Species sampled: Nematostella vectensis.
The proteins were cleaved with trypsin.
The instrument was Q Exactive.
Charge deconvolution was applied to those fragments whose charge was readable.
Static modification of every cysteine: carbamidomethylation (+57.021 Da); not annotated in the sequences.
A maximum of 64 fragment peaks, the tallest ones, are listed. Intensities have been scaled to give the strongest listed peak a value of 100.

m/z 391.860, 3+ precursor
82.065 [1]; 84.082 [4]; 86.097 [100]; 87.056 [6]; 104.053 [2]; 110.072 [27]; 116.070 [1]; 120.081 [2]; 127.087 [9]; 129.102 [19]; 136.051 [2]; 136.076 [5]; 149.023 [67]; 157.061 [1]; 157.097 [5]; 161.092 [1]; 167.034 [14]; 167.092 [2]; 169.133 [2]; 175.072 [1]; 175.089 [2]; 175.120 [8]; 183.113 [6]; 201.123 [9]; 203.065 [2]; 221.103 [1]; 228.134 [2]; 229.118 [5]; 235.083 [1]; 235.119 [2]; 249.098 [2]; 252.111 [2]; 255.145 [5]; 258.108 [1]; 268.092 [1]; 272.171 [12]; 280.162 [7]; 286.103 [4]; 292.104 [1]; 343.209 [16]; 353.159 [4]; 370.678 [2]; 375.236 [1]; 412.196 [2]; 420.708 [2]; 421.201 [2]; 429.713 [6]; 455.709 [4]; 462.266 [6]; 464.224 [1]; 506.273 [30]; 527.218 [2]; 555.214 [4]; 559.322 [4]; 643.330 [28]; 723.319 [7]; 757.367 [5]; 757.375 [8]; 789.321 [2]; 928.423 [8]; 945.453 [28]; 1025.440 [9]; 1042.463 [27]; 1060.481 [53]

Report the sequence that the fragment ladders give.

Precursor m/z 391.860, charge 3+, neutral mass 1172.558 Da.

y ladder (C-terminus first), start = water + proton (19.018):
y1 175.120: +156.102 = R
y2 272.171: +97.051 = P
y3 343.209: +71.038 = A
y4 506.273: +163.064 = Y
y5 643.330: +137.057 = H
y6 757.375: +114.045 = N
y8 945.453: +188.078 = a mass that would fit G + M, or S + T
y9 1060.481: +115.028 = D
Difference between MH+ and the last y ion: 113.08 = L/I

That gives LD[188.078]NHYAPR; these steps do not settle the rest. Read L as L or I.

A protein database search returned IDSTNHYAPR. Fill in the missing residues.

ST accounts for the 188.078 gap (calc. 188.080).
The whole peptide comes to 1172.557 Da, against 1172.558 measured.

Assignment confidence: 0.99
Peak annotations:
| m/z | ion |
|---|---|
| 86.097 | L/I immonium |
| 1060.481 | y9 |
| 506.273 | y4 |
| 945.453 | y8 |
| 643.330 | y5 |
| 110.072 | H immonium |
| 1042.463 | y9-18 |
| 343.209 | y3 |
| 272.171 | y2 |
| 201.123 | a2 |
| 757.375 | y6 |
| 175.120 | y1 |
| 928.423 | y8-17 |
| 429.713 | y7(2+) |
| 87.056 | N immonium |
| 255.145 | y2-17 |
| 229.118 | b2 |
| 136.076 | Y immonium |
| 353.159 | internal TNH |
| 420.708 | y7-18(2+) |
| 203.065 | internal DS |
| 421.201 | y7-17(2+) |
| 252.111 | internal NH |
| 370.678 | y6-17(2+) |
| 175.072 | internal DS-28 |
| 464.224 | y8-18(2+) |